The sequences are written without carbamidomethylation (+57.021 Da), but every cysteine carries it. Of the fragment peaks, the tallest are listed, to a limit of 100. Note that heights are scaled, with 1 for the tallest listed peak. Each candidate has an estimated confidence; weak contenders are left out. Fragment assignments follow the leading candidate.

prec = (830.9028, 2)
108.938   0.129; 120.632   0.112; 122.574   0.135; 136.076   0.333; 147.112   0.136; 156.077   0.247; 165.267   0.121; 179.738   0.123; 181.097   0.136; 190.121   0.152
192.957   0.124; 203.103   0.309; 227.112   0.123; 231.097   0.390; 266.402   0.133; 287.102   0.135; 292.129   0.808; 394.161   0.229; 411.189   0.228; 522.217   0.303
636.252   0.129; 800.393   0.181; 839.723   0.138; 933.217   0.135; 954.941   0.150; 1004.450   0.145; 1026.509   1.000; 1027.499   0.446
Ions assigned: 156.077 y1, 227.112 y2, 1026.509 y9, 231.097 b2, 394.161 b3, 522.217 b4, 203.103 a2, 292.129 YQ internal, 136.076 imm. Y
Match: TEYQIPTQTCVLAH [90%]
Calculated monoisotopic mass: 1659.7927 Da; Mass error: -1.0 ppm; Backbone bonds with an ion: 6 of 13; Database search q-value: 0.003; Peptide ends: one end was not made by the enzyme; Order not fixed by the main ion series: T1-E2, P6-L12

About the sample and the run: The digest was prepared with trypsin. MS instrument: Q Exactive HF | fragmentation: HCD.